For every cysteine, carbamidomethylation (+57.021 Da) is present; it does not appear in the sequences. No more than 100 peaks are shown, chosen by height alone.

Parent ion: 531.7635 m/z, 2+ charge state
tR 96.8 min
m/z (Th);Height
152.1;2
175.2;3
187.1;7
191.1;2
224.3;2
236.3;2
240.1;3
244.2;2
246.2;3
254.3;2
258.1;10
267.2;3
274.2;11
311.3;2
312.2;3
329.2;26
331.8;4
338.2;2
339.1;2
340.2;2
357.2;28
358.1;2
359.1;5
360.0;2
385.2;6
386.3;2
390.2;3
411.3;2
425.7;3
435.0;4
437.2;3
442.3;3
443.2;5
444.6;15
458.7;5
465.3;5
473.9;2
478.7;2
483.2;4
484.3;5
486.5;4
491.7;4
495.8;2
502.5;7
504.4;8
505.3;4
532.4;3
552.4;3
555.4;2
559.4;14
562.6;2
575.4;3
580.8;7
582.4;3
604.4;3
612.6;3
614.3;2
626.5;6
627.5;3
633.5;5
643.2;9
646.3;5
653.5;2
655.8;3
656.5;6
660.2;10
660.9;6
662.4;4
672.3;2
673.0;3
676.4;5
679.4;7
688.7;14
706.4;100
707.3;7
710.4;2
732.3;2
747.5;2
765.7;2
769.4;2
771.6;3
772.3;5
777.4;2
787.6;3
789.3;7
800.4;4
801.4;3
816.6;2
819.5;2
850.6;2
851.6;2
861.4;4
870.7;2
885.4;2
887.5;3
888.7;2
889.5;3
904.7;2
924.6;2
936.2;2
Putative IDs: {"[Formyl]-DNVFDGLVR": "moderate"}
Neutral mass: 1061.512 Da
Assignments: 175.2 is y1 +R; 274.2 is y2 +V; 444.6 is y4 +GL; 559.4 is y5 +D; 706.4 is y6 +F; 258.1 is b2 +[Formyl]-DN; 357.2 is b3 +V; 504.4 is b4 +F; 676.4 is b6 +DG; 789.3 is b7 +L; 240.1 is b2-H2O; 340.2 is b3-NH3; 772.3 is b7-NH3; 329.2 is a3; 358.1 is b3 isotope; 707.3 is y6 isotope

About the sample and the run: The biological material was derived from Homo sapiens. Sample conditions: material: blood plasma, immunodepleted of 14 abundant proteins. Cleaved with trypsin. Peptides were fragmented with CID and the spectra were recorded on LTQ Orbitrap Elite. Fragment masses are of low resolution, good to about 0.5 m/z.